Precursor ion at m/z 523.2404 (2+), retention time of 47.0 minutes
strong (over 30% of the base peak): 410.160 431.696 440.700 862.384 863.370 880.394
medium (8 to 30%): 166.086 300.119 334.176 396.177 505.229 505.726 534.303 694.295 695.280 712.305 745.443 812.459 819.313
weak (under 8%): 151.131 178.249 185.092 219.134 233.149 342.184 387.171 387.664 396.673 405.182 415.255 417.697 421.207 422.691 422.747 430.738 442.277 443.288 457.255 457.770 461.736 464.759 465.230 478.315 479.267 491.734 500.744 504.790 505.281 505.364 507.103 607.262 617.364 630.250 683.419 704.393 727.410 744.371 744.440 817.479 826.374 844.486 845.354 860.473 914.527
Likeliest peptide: QPHFDSPAF
Certainty: 99%
Alternatives: -
PTMs: none
Elemental formula: C49H64N12O14
Bond coverage: 4 of 8
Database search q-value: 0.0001
Protein match: E3 ubiquitin/ISG15 ligase TRIM25 (TRIM25, Q14258)
Protein positions: 132-140
Residues whose order the peaks leave open: Q1-D5
Explained peaks:
166.086	y1
334.176	y3
421.207	y4
712.305	b6
405.182	b7++
880.394	b8
440.700	b8++
607.262	b5-H2O
694.295	b6-H2O
695.280	b6-NH3
396.177	b7-H2O++
396.673	b7-NH3++
862.384	b8-H2O
863.370	b8-NH3
431.696	b8-H2O++
185.092	internal-SP
300.119	internal-DSP

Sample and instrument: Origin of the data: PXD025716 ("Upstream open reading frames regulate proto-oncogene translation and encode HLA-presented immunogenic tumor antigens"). Taxon: Homo sapiens. Recorded for this sample: material: CD34-enriched hematopoietic progenitor cells from mobilized blood; clinical group: benign (no hematological malignancy); extract: HLA class I peptides (W6/32 immunoaffinity); method: nano-LC-MS/MS, Orbitrap Fusion Lumos, CID, positive. No protease was added before measurement. Note that fragmentation was by CID.